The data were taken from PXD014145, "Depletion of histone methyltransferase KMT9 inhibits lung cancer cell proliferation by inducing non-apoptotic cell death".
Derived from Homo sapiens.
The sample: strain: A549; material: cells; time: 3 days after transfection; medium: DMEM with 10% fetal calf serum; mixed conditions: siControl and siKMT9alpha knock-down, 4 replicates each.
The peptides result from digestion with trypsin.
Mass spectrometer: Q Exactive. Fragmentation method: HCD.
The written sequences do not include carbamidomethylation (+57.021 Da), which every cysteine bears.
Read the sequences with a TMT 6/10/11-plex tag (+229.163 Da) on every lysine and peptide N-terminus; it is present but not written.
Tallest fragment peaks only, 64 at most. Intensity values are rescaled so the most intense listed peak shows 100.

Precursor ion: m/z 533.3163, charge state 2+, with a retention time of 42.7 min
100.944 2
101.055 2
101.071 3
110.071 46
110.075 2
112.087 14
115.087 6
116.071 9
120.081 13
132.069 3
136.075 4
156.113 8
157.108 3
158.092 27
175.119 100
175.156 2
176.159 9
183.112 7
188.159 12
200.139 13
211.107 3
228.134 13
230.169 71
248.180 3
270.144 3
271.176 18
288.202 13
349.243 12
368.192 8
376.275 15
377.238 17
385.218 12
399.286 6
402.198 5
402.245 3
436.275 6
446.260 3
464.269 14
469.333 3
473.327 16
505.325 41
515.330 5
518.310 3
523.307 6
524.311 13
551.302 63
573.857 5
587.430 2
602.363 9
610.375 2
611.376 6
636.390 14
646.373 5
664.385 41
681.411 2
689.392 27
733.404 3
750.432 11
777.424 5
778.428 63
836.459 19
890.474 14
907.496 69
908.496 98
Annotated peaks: y(1) +R 175.119; y(2) +L 288.202; y(3) +N 402.245; y(4) +L 515.330; y(5) +S 602.363; y(6) +S 689.392; b(1) +F 377.238; b(2) +S 464.269; b(3) +S 551.302; b(4) +L 664.385; b(5) +N 778.428; y(1)-H2O 157.108; y(1)-NH3 158.092; y(2)-NH3 271.176; y(3)-NH3 385.218; b(2)-H2O 446.260; b(4)-H2O 646.373; a(1) 349.243; a(2) 436.275; a(3) 523.307; a(4) 636.390; a(5) 750.432; p-H2O 2+ 524.311; int LN-CO 200.139; int LN 228.134; int SSLN 402.198; Imm-R-NH3 112.087; Imm-F 120.081; whole tag 230.169
Peptide candidates:
1. FSSLNLR - firm, 99%
Modified residues: only the fixed ones
Molecular formula: C45[13C]4H81N12[15N]O13
Precursor error: -0.1 ppm
Backbone bonds with an ion: 6 of 6
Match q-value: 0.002
Source protein: Vimentin (VIM, P08670)
Specificity: one end was not made by the enzyme
Stretches of unproven order: none